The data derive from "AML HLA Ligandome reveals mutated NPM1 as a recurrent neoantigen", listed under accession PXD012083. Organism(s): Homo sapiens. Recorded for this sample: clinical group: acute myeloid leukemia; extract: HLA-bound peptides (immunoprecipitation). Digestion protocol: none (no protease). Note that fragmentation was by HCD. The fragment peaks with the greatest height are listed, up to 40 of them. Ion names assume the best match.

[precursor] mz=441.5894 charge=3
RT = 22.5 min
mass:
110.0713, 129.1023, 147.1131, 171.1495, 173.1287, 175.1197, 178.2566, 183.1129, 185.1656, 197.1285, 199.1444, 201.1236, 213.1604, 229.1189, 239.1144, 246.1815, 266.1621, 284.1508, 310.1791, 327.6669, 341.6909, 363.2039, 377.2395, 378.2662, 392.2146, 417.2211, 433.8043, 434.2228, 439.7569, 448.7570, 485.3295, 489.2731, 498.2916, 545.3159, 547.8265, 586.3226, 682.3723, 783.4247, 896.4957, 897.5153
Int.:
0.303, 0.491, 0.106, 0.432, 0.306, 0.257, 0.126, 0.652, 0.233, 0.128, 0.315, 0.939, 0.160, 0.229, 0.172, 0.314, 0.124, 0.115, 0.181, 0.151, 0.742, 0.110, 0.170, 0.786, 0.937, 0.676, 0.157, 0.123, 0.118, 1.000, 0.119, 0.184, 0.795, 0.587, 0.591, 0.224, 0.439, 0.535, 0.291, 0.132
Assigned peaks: {"448.7570": "y8 2+", "201.1236": "a2", "392.2146": "y7 2+", "498.2916": "y9 2+", "341.6909": "y6 2+", "417.2211": "y4", "547.8265": "y10 2+", "545.3159": "y5", "783.4247": "y7", "682.3723": "y6", "171.1495": "int VV-CO", "199.1444": "int VV", "110.0713": "imm. H", "175.1197": "y1", "185.1656": "int VI-CO", "229.1189": "b2", "310.1791": "b3-H2O", "239.1144": "int TH", "213.1604": "int VI", "266.1621": "int HK"}
Possible peptides:
#1 EVVVITHKGGQR 0.99
Modifications: none | Elemental formula: C57H99N19O17 | Calculated monoisotopic mass: 1321.7466 Da | Precursor error: -0.2 ppm | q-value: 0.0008 | Protein: Transformation/transcription domain-associated protein (TRRAP, Q9Y4A5) | Protein positions: 1476-1487 | Organism: Homo sapiens | Observed mass: 1321.746 Da | Residues whose order the peaks leave open: E1-V2, G9-Q11